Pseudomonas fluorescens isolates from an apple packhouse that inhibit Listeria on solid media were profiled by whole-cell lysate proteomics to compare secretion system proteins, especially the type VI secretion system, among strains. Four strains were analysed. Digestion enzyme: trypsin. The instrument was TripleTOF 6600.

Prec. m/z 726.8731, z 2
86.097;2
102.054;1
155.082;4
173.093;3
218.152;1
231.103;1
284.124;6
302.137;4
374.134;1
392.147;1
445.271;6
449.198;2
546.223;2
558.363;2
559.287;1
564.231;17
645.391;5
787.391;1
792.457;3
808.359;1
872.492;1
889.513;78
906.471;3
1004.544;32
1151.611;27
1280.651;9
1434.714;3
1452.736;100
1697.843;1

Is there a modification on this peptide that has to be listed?
No, there is none to report.

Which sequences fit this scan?
* ATEFDPFSLNLAK 99%

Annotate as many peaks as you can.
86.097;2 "L/I immonium"
102.054;1 "E immonium"
155.082;4 "b2-H2O"
173.093;3 "b2"
218.152;1 "y2"
231.103;1 "?"
284.124;6 "b3-H2O"
302.137;4 "b3"
374.134;1 "internal-EFD-H2O"
392.147;1 "internal-EFD"
445.271;6 "y4"
449.198;2 "b4"
546.223;2 "b5-H2O"
558.363;2 "y5"
559.287;1 "internal-PFSLN"
564.231;17 "b5"
645.391;5 "y6"
787.391;1 "?"
792.457;3 "y7"
808.359;1 "b7"
872.492;1 "y8-NH3"
889.513;78 "y8"
906.471;3 "?"
1004.544;32 "y9"
1151.611;27 "y10"
1280.651;9 "y11"
1434.714;3 "?"
1452.736;100 "precursor"
1697.843;1 "?"

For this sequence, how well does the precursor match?
By calculation the m/z is 726.8721, which means an error of +1.4 ppm.

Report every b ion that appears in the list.
b2, b3, b4, b5 and b7.

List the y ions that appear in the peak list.
y2, y4, y5, y6, y7, y8, y9, y10 and y11.

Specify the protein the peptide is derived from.
NADH-quinone oxidoreductase subunit C/D (nuoC, Q3KA61), residues 172 to 184.